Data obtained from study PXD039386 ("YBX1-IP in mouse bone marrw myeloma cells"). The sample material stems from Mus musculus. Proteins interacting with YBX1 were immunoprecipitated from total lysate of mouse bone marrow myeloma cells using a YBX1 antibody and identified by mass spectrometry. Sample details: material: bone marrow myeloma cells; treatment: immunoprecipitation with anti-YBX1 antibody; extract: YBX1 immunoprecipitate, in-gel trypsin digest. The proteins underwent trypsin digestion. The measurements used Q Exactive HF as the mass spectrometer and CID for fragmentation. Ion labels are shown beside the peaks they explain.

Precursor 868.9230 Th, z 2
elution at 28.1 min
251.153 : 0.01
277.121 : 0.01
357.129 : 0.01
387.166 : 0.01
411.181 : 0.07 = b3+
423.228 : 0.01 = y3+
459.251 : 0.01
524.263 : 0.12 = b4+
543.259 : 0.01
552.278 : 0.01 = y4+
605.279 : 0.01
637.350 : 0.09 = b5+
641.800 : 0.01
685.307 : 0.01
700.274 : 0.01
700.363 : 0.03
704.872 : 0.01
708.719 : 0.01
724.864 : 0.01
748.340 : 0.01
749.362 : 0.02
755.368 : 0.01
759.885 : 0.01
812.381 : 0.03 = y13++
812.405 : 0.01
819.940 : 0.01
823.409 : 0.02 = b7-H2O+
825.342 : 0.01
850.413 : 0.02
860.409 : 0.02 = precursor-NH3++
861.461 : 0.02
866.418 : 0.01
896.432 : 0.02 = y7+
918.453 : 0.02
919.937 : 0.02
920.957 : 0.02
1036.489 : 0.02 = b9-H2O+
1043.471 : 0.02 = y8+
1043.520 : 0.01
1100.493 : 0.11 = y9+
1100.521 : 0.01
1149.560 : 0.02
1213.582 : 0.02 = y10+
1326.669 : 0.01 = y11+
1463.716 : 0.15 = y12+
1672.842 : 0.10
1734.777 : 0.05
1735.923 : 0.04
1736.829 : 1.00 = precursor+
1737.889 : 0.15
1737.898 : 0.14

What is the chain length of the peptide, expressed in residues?
Residue count: 14.

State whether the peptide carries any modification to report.
Yes, the peptide carries carbamidomethylation on C2 and oxidation on M7.

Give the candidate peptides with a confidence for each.
LC[+57.0215]HLLGM[+15.9949]NVMEFTR
How sure: 0.95
Could also be: n/a

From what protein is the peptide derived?
Myosin-10 (Myh10, Q61879), residues 381 to 394.

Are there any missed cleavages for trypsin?
No.

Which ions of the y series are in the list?
y3, y4, y7, y8, y9, y10, y11, y12 and y13.

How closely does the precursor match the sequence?
Calculated m/z 868.9177 implies an error of +6.1 ppm.